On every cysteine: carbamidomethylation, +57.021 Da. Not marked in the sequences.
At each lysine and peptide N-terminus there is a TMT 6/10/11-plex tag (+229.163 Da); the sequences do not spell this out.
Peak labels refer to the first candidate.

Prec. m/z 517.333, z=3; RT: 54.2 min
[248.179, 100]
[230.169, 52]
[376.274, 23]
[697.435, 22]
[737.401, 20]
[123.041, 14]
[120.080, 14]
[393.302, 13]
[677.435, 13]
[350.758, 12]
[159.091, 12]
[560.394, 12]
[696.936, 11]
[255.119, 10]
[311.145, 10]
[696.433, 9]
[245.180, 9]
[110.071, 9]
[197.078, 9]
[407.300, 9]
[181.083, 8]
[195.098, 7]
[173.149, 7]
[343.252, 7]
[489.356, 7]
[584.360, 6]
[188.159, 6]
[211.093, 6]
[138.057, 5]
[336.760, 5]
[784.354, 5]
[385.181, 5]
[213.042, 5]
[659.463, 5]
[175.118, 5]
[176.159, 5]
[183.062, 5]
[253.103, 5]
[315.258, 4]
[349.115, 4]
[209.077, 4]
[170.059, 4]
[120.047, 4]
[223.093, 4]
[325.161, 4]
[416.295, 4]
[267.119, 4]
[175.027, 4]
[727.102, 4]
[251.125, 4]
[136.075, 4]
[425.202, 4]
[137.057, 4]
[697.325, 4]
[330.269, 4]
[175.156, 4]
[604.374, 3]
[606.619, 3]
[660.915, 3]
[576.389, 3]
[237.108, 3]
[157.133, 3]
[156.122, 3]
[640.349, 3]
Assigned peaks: 230.169 whole tag, 376.274 y1, 737.401 y4, 350.758 b2++, 407.300 b3++, 343.252 b1, 315.258 a1, 604.374 y6++, 640.349 y3
Peptide: IKIPTM[Dioxidation]K (prob. 40%)
Observed mass: 1548.977 Da

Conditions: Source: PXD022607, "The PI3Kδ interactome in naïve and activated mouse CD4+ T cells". Sample: Mus musculus. Affinity purification of biotin-tagged PI3K p110δ from primary mouse CD4+ T cells, compared with control purifications from BirA-only mice, identifies the p110δ interactome. Purifications from unstimulated and TCR-stimulated cells were compared, and the interactome of naïve CD4+ T cells was compared with that of IL-2-expanded T cell blasts. Three independent experiments were TMT10plex-labelled and pooled. Recorded for this sample: material: CD4+ T cell blasts; extract: streptavidin affinity purification; mixed: p110δ-AviTag vs control pull-down, unstimulated vs TCR-stimulated. Digestion of the proteins employed trypsin. Fragmentation by HCD; spectra measured on Q Exactive Plus.